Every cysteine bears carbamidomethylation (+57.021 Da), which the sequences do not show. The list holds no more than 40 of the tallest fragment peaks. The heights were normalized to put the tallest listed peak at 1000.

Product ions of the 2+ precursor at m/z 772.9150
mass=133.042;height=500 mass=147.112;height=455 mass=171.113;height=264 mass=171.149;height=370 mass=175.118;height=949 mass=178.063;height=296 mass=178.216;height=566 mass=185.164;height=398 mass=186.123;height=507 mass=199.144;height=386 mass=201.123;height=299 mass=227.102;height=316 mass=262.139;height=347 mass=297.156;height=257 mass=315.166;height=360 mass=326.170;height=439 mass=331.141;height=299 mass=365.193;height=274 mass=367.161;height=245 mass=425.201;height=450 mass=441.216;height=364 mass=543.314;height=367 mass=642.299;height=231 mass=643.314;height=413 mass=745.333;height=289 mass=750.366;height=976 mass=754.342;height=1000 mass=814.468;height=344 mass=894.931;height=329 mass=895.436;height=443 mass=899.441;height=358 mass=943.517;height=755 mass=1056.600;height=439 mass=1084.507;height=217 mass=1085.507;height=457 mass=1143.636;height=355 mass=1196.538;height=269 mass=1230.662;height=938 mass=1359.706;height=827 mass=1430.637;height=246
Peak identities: y(1) 175.118; y(11) 1230.662; y(12) 1359.706; y(8) 943.517; b(2) 186.123; y(9) 1056.600; b(3) 315.166; y(10) 1143.636; y(7) 814.468; b(3)-18 297.156
Plausible peptides:
  GKESSIENEIAVLR [0.99]
Formula: C65H113N19O24
Explained intensity: 33%
Backbone bonds with an ion: 7 of 13
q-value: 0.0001
From protein: Calcium/calmodulin-dependent protein kinase type 1D (CAMK1D, Q8IU85)
Neutral mass: 1543.815 Da

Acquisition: The sample analysed here came from Homo sapiens. Sample details: material: retinal pigment epithelium, organelle-enriched fraction; clinical group: early AMD (Minnesota Grading System stage 2). The protease here was trypsin. Which instrument? Orbitrap Fusion Lumos.